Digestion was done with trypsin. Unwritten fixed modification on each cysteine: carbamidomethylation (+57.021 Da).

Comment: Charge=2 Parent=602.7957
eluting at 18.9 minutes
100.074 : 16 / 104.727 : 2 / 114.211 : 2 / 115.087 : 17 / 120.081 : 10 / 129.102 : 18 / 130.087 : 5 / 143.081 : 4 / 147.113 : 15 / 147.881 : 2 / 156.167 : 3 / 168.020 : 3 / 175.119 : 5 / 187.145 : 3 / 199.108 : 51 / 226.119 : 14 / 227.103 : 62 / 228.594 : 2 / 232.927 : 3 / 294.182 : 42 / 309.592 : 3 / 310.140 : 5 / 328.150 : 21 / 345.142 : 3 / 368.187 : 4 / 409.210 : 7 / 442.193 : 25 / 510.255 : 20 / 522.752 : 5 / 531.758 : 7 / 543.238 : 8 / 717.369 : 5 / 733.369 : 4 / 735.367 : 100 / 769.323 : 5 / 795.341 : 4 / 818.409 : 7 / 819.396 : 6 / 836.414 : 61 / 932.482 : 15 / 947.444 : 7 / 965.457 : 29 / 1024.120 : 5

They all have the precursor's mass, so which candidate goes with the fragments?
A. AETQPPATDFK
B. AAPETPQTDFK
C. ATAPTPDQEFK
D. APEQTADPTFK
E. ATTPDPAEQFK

Choice B, AAPETPQTDFK. The counts of b and y ions that match are 4 for A, 10 for B, 2 for C, 2 for D and 2 for E.

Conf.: almost certain, 99%
What each peak is: [(147.113, "y1"), (294.182, "y2"), (409.210, "y3"), (510.255, "y4"), (735.367, "y6"), (368.187, "y6(2+)"), (836.414, "y7"), (965.457, "y8"), (531.758, "y9(2+)"), (143.081, "b2"), (129.102, "y1-18"), (130.087, "y1-17"), (818.409, "y7-18"), (947.444, "y8-18"), (522.752, "y9-18(2+)"), (115.087, "a2"), (199.108, "int TP"), (226.119, "int PQ"), (227.103, "int PE"), (310.140, "int PET-18"), (328.150, "int PET"), (345.142, "int QTD"), (442.193, "int PQTD"), (120.081, "Imm-F")]